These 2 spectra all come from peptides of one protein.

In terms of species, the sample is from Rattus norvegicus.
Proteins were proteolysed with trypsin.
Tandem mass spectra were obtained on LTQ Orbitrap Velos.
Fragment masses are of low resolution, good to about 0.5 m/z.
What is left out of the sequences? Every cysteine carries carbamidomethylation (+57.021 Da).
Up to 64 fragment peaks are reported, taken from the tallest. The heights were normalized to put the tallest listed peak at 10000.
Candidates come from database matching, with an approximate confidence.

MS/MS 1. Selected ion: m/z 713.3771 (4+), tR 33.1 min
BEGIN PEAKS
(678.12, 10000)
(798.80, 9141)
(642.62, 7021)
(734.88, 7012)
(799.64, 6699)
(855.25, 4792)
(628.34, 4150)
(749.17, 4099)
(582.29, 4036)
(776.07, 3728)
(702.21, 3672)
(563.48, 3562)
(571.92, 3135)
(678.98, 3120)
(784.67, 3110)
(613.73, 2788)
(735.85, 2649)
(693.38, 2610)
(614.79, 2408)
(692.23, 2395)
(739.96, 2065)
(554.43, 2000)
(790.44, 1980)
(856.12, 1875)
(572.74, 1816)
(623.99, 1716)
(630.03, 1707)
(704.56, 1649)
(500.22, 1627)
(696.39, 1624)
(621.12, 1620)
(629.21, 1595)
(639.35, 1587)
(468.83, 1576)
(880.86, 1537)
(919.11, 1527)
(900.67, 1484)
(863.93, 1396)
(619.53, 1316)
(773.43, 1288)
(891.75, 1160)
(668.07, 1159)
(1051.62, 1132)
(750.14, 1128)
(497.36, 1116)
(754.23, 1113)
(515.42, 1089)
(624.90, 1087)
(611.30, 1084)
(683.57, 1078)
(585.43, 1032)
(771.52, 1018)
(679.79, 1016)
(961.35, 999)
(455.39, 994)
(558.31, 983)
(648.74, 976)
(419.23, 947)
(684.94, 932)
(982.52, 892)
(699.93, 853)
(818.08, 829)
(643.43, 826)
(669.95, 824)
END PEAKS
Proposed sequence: LPKNETDESQIQLAGGDVELPRELAK [high, 99%]
Explained peaks: 571.92 b10^2, 582.29 b5, 628.34 b11^2, 678.12 y13^2, 734.88 y14^2, 749.17 b13^2, 784.67 b14^2, 798.80 y15^2, 855.25 y16^2, 919.11 y17^2

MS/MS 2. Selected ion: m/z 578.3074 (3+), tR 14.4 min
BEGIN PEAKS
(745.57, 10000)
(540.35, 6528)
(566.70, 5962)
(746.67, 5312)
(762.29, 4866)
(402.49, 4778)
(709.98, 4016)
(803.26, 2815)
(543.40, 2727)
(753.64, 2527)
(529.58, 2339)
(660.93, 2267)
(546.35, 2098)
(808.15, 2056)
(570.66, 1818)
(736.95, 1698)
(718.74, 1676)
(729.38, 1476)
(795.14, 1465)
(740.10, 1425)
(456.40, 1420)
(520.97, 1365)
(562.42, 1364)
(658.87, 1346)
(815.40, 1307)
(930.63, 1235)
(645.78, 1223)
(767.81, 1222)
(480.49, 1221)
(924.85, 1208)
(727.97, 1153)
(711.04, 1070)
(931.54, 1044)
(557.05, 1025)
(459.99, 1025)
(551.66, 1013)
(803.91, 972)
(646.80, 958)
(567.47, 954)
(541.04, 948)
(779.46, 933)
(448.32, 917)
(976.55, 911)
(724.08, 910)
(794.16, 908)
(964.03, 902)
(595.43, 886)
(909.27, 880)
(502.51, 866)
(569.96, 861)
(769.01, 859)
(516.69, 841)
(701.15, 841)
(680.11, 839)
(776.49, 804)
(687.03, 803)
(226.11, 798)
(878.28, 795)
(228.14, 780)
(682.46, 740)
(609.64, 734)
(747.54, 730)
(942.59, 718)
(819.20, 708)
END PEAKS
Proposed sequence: DKAQTTLGDLKQSAEK [high, 99%]
Explained peaks: 226.11 b2-18, 402.49 y7^2, 459.99 y8^2, 540.35 y15^3, 562.42 y5, 595.43 y11^2, 645.78 y12^2, 709.98 y13^2, 729.38 b14^2, 745.57 y14^2, 794.16 b15^2, 803.26 y7, 815.40 b8, 930.63 b9

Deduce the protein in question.
Complexin 3 (Cplx3, D4ABY0).

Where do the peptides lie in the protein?
LPKNETDESQIQLAGGDVELPRELAK (82-107), DKAQTTLGDLKQSAEK (139-154).

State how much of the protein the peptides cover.
The coverage comes to 42 of 158 residues, or 27%.